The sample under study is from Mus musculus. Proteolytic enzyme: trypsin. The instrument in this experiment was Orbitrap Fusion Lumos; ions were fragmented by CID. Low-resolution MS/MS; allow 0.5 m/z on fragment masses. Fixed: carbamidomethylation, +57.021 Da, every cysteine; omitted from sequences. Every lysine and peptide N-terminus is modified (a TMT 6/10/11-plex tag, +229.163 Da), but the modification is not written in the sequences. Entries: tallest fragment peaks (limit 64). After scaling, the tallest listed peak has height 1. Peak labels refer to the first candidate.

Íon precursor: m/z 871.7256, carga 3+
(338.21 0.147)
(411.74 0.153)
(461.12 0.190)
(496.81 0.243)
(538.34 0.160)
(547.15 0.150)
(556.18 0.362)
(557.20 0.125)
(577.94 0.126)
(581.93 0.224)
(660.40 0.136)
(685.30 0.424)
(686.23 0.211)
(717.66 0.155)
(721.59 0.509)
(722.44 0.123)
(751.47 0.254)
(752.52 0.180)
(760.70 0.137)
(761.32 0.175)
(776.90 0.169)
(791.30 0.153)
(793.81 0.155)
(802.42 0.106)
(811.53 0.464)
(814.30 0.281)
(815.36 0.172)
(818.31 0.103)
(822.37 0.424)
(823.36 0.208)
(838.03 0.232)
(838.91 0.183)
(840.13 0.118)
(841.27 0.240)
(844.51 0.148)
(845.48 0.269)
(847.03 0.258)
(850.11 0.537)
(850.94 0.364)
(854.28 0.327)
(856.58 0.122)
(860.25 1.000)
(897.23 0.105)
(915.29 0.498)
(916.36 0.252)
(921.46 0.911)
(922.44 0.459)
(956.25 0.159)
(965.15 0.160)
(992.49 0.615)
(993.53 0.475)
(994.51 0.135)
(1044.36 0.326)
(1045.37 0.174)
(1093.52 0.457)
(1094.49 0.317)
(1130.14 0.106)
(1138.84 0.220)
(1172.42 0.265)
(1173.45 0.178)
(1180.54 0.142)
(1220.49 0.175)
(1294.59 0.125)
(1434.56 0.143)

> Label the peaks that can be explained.
338.21: y2
556.18: y3
685.30: y4
814.30: y5
915.29: y6
1044.36: y7
1172.42: y8
660.40: y9++
717.66: y10++
760.70: y11++
811.53: y12++
847.03: y13++
751.47: b4
822.37: b5
921.46: b6
992.49: b7
1093.52: b8
1180.54: b9
1294.59: b10
721.59: b11++
850.11: b13++
965.15: b15++
1220.49: b18++
802.42: y12-H2O++
581.93: b9-H2O++
557.20: y3 iso1
686.23: y4 iso1
815.36: y5 iso1
823.36: b5 iso1
916.36: y6 iso1
922.44: b6 iso1
993.53: b7 iso1
1045.37: y7 iso1
1094.49: b8 iso1
1173.45: y8 iso1

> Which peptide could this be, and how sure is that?
TQYEAVATSNM[Oxidation]QETEEW[Dioxidation]YR
Match confidence: probable, 90%

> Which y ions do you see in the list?
y2, y3, y4, y5, y6, y7, y8, y9, y10, y11, y12 and y13.

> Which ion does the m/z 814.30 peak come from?
m/z 814.30 = y5; the last 5 residues (EEWYR), charge 1+.

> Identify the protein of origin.
Glial fibrillary acidic protein (Gfap, P03995), residues 237 to 255.